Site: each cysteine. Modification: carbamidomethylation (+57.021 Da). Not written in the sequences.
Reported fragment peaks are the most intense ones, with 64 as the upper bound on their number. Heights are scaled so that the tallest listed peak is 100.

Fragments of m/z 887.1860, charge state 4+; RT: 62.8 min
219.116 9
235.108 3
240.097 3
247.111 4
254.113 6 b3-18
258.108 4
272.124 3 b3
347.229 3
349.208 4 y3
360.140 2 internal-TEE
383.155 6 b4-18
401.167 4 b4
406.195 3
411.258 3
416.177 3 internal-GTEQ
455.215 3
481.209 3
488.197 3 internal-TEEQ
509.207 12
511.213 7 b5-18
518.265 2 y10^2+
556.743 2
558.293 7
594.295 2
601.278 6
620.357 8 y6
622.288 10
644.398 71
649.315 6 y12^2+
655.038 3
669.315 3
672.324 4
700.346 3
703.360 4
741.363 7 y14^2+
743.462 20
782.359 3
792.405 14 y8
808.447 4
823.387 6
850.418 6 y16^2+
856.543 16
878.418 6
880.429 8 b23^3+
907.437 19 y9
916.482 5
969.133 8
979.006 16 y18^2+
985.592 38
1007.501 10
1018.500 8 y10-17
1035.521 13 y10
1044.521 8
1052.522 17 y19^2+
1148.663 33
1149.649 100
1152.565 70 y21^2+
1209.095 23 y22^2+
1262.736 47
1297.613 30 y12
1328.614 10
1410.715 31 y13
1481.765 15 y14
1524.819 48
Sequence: [Acetyl]-AGTEQLTEEQIAEFKEAFALFDKDGDGTITTK [90%]
Chemical formula: C156H241N37O57
Monoisotopic mass: 3544.7097 Da
Precursor error: +1.5 ppm
Backbone bonds with an ion: 15 of 31
Source protein: EF-hand domain-containing protein (PPAR00522_LOCUS3499, A0A6U0U086)
Protein positions: 2-33
Neutral mass: 3544.715 Da
Order not shown by the fragments: A1-T3, Q5-Q10, A12-E13, K15-E16, A17-F18, F21-D22, G25-D26, G27-I29, T30-K32

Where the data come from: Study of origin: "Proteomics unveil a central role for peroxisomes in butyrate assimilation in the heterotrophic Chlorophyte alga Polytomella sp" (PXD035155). Sample from Polytomella sp. SAG 198.80. Total cell proteins stacked in 12% SDS-PAGE, in-gel trypsin digestion; nanoLC-MS/MS on Ultimate 3000 RSLCnano with C18 column (80 min gradient) and Q Exactive HF; label-free MS1 quantification. enzyme=trypsin. Analysis was carried out on Q Exactive HF.